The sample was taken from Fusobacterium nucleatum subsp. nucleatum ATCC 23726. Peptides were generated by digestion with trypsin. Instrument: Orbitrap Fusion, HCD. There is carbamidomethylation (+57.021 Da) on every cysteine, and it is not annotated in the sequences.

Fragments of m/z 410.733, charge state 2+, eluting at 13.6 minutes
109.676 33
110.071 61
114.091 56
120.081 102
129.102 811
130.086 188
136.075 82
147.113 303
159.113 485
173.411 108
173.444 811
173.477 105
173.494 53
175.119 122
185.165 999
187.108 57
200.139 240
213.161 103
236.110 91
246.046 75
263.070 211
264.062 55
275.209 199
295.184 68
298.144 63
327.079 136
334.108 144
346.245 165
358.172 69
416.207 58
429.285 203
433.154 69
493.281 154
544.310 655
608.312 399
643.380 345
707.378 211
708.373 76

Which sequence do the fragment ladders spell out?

Precursor neutral mass is 819.451 Da (m/z 410.733, charge state 2+).

y series from the C-terminal end, starting value H2O + H+ (19.018):
y1 147.113: +128.095 = K
y2 275.209: +128.096 = K
y3 346.245: +71.036 = A
y4 493.281: +147.036 = M(+15.99)
y5 608.312: +115.031 = D
y6 707.378: +99.066 = V
Spacing between the final y ion and MH+: 113.08 = L/I

The matched peptide is LVDM(ox)AKK, calculated mass 819.452 Da. The mass differences alone cannot distinguish L from I.

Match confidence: 0.99
Ion assignments:
185.165,a2
129.102,y1-18
544.310,y5-64
608.312,y5
643.380,y6-64
147.113,y1
707.378,y6
429.285,y4-64
275.209,y2
130.086,y1-17
346.245,y3
493.281,y4
334.108,int DM(ox)A
213.161,b2